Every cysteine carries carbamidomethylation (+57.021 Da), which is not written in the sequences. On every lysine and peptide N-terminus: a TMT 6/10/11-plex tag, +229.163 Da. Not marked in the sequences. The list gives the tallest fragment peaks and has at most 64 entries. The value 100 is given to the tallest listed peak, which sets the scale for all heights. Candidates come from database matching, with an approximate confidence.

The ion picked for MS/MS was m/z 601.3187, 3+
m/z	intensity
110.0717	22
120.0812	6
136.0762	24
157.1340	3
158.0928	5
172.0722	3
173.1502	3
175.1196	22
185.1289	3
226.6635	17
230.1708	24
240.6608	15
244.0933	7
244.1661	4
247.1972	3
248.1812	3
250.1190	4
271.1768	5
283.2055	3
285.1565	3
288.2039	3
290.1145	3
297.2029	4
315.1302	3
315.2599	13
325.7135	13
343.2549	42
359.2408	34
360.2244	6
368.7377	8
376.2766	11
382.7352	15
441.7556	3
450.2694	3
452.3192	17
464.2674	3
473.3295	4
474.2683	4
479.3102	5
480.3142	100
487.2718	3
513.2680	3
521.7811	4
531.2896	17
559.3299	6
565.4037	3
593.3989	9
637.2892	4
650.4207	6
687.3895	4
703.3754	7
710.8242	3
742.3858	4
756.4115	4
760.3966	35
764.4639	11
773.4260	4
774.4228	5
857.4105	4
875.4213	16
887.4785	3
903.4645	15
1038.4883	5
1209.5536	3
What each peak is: 175.1196 y1+, 288.2039 y2+, 359.2408 y3+, 474.2683 y4+, 531.2896 y5+, 703.3754 y7+, 760.3966 y8+, 875.4213 y9+, 1038.4883 y10+, 1209.5536 y12+, 343.2549 b1+, 480.3142 b2+, 240.6608 b2++, 593.3989 b3+, 297.2029 b3++, 650.4207 b4+, 325.7135 b4++, 764.4639 b5+, 382.7352 b5++, 464.2674 b6++, 521.7811 b7++, 158.0928 y1-NH3+, 271.1768 y2-NH3+, 742.3858 y8-H2O+, 857.4105 y9-H2O+, 315.2599 a1+, 452.3192 a2+, 565.4037 a3+, 157.1340 AL-CO internal, 172.0722 GN internal, 185.1289 AL internal, 244.0933 AGD internal, 285.1565 IGN internal, 315.1302 AGDA internal, 110.0717 imm H, 136.0762 imm Y, 230.1708 whole tag
Candidate sequences:
* LHIGNYN(+0.98)GTAGDALR | 0.99
PTMs: deamidation on N7 | Formula: C75[13C]4H125N22[15N]O25 | Cleavages seen: 13 of 14 | Source protein: Fibroleukin (Fgl2, P12804) | Residues the ladder does not order: T9-A10

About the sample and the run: This one is from Mus musculus. The sample: strain: C57BL/6J; material: pancreatic islets.